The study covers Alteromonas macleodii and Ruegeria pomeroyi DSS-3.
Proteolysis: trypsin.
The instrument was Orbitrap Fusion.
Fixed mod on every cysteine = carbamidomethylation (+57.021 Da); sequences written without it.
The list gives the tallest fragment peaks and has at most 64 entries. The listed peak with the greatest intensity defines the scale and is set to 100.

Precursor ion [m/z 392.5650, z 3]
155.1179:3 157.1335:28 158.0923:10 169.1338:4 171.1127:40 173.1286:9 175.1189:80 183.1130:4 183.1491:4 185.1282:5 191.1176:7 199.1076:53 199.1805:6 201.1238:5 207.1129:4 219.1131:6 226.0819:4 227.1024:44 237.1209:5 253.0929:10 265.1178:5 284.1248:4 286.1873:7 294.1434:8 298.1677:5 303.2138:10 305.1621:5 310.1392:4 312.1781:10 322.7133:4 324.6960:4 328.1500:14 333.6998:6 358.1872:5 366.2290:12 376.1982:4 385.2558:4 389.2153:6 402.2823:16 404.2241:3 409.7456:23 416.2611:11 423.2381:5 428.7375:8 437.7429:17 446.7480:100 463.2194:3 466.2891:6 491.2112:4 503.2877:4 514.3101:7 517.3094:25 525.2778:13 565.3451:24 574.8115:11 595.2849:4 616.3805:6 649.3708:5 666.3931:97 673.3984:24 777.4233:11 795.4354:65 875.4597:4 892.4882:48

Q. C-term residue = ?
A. It is arginine (R).

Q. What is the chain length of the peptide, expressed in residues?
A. Length: 10 residues.

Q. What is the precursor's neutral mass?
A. 1174.673 Da, obtained as 3 × (m/z − 1.00728).

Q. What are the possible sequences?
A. VAIPETYVKR, confident

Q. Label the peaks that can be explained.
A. int. AI-CO (157.1335), y1-NH3 (158.0923), b2 (171.1127), y1 (175.1189), int. AI (185.1282), int. PE-CO (199.1076), int. PE (227.1024), int. TY-CO (237.1209), int. TY (265.1178), y2-NH3 (286.1873), y7+++ (298.1677), y2 (303.2138), int. PET-H2O (310.1392), y5-H2O++ (324.6960), int. PET (328.1500), y5++ (333.6998), y3-NH3 (385.2558), y6-H2O++ (389.2153), y3 (402.2823), y7-H2O++ (437.7429), y7++ (446.7480), int. PETY (491.2112), y8++ (503.2877), y4 (565.3451), y5-NH3 (649.3708), y5 (666.3931), y6-H2O (777.4233), y6 (795.4354), y7-NH3 (875.4597), y7 (892.4882)